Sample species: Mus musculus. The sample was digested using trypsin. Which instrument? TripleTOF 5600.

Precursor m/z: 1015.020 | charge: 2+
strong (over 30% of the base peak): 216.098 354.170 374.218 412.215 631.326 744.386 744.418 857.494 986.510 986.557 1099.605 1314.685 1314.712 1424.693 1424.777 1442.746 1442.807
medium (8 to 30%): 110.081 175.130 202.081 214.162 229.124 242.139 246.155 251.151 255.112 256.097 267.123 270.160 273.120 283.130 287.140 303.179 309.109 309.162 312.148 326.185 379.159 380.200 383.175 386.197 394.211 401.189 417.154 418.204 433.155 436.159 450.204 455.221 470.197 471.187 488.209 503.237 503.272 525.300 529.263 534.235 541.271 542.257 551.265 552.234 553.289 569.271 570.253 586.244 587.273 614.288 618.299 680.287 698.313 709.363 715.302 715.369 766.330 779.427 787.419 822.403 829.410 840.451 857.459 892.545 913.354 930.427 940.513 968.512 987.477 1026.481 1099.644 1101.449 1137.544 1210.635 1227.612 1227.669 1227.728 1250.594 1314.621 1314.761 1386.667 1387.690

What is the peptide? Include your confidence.
SQANSVQSQLEIIQEQAR (99%)

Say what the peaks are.
246.16: y2 | 374.22: y3 | 631.33: y5 | 744.39: y6 | 857.49: y7 | 986.51: y8 | 1099.61: y9 | 1227.67: y10 | 1314.71: y11 | 1442.75: y12 | 216.10: b2 | 287.14: b3 | 488.21: b5 | 587.27: b6 | 930.43: b9 | 614.29: y5-NH3 | 840.45: y7-NH3 | 968.51: y8-H2O | 1210.64: y10-NH3 | 1424.78: y12-H2O | 383.18: b4-H2O | 470.20: b5-H2O | 471.19: b5-NH3 | 569.27: b6-H2O | 570.25: b6-NH3 | 698.31: b7-NH3 | 1026.48: b10-NH3 | 273.12: int. ANS

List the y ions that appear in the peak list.
y2, y3, y5, y6, y7, y8, y9, y10, y11 and y12.

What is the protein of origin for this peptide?
Coiled-coil domain-containing protein 158 (Ccdc158, Q8CDI6), residues 291 to 308.

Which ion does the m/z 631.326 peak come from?
m/z 631.326 is identified as y5, representing the last 5 residues (QEQAR), charge 1+.